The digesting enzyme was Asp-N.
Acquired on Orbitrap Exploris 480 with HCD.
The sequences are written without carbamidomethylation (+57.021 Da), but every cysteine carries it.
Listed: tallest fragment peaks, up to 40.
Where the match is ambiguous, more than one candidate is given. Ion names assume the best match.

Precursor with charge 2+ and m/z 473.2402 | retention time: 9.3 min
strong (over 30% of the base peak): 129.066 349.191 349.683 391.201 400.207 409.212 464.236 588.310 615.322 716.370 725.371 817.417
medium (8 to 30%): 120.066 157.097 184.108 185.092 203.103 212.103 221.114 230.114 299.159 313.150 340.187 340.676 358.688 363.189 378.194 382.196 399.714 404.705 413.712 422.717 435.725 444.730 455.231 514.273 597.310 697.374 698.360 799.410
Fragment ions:
y(1) +T	120.066
y(2) +T	221.114
y(4) +RH	514.273
y(5) +T	615.322
y(6) +T	716.370
y(6) 2+	358.688
y(7) +T	817.417
y(7) 2+	409.212
y(8) 2+ +A	444.730
b(2) +GA	129.066
b(3) +T	230.114
b(6) +TTR	588.310
b(7) +H	725.371
b(7) 2+	363.189
b(8) 2+ +T	413.712
y(2)-H2O	203.103
y(5)-H2O	597.310
y(5)-H2O 2+	299.159
y(6)-H2O	698.360
y(6)-H2O 2+	349.683
y(7)-H2O	799.410
y(7)-H2O 2+	400.207
y(8)-H2O 2+	435.725
b(3)-H2O	212.103
b(4)-H2O	313.150
b(8)-H2O 2+	404.705
a(7)	697.374
prec-H2O 2+	464.236
Peptide call: GATTTRHTT (confidence 0.99)
Modified residues: none
Mass error: -1.8 ppm
Intensity explained: 81%
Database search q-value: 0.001
Cleavage: one end was not made by the enzyme
Residues the ladder does not order: none